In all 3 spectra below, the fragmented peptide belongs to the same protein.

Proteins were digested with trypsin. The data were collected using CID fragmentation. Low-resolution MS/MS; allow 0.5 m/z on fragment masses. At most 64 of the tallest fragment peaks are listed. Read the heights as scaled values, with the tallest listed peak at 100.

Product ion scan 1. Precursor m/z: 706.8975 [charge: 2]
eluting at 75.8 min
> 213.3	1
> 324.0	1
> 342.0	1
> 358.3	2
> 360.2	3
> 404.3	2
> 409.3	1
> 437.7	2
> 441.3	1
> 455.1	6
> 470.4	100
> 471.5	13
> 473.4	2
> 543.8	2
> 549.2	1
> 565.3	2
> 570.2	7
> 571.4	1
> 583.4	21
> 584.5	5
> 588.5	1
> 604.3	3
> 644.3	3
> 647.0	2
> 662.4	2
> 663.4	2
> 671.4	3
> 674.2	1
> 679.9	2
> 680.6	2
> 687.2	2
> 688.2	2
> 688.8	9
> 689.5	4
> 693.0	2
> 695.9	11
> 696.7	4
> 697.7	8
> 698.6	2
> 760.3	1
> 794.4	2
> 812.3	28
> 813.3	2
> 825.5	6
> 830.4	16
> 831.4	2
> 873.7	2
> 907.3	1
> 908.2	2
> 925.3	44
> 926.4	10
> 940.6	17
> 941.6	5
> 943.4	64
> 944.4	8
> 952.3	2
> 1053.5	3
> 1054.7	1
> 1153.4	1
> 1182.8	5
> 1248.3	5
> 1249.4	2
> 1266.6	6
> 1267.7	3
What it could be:
#1 ETEIDELLPIIK (prob. 0.99)
Peak labels:
y4 470.4
y5 583.4
y7 825.5
y8 940.6
y9 1053.5
y10 1182.8
b3 360.2
b4 473.4
b7 830.4
b8 943.4
b11 1266.6
b4-H2O 455.1
b5-H2O 570.2
b7-H2O 812.3
b8-H2O 925.3
precursor-H2O^2+ 697.7
y4 13C 471.5
b5-H2O 13C 571.4
y5 13C 584.5
b7-H2O 13C 813.3
b7 13C 831.4
b8-H2O 13C 926.4
y8 13C 941.6
b8 13C 944.4
y9 13C 1054.7
b11 13C 1267.7

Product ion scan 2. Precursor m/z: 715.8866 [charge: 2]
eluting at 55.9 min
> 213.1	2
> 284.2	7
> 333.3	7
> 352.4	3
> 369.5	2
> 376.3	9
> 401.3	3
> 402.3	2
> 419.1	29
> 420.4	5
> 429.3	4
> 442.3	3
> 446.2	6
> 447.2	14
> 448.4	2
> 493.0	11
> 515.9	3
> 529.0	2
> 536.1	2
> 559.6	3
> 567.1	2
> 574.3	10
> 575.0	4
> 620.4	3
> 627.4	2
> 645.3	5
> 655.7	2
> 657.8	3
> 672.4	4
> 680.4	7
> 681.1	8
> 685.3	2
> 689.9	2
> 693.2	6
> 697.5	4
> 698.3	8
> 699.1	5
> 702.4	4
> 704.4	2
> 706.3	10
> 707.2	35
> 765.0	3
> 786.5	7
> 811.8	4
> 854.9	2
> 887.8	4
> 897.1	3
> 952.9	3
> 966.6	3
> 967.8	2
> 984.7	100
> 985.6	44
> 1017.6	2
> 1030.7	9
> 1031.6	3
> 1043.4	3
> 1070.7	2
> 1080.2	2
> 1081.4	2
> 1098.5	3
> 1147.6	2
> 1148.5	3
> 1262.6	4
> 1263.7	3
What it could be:
#1 APDYPTGGIILGTR (prob. 0.99)
Peak labels:
y3 333.3
y4 446.2
y5 559.6
y6 672.4
y8 786.5
y9 887.8
y10 984.7
y10^2+ 493.0
y11 1147.6
y11^2+ 574.3
y12 1262.6
y13^2+ 680.4
b3 284.2
b4 447.2
b6 645.3
b7 702.4
b11 1098.5
y10-H2O 966.6
b6-H2O 627.4
a4 419.1
a11 1070.7
precursor-H2O^2+ 707.2
b4 13C 448.4
y10-H2O 13C 967.8
y12 13C 1263.7

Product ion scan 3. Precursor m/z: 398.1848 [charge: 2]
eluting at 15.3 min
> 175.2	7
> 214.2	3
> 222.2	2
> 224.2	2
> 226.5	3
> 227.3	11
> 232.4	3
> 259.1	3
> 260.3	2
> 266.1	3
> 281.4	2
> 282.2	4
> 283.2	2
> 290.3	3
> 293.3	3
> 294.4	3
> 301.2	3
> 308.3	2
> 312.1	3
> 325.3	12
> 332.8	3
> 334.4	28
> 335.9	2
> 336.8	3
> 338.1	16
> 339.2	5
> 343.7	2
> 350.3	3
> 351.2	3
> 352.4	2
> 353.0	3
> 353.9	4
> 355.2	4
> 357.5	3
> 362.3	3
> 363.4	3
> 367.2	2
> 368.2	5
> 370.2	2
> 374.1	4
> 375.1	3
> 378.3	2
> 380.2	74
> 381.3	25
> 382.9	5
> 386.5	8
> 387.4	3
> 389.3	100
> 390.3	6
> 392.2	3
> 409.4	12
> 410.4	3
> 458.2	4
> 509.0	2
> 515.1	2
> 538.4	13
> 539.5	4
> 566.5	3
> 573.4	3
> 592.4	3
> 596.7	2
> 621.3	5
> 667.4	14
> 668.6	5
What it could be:
#1 GAEEAYR (prob. 0.95)
Peak labels:
y1 175.2
y2 338.1
y3 409.4
y4 538.4
y5 667.4
y5^2+ 334.4
b6 621.3
y5-H2O^2+ 325.3
precursor-H2O^2+ 389.3
y3 13C 410.4
y4 13C 539.5
y5 13C 668.6

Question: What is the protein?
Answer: DNA gyrase subunit A (gyrA, A0A1M6C5E6, Butyrivibrio fibrisolvens).

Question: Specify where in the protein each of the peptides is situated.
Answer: ETEIDELLPIIK (231-242), APDYPTGGIILGTR (243-256), GAEEAYR (257-263).

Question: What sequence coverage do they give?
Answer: 33 out of 896 residues (4%).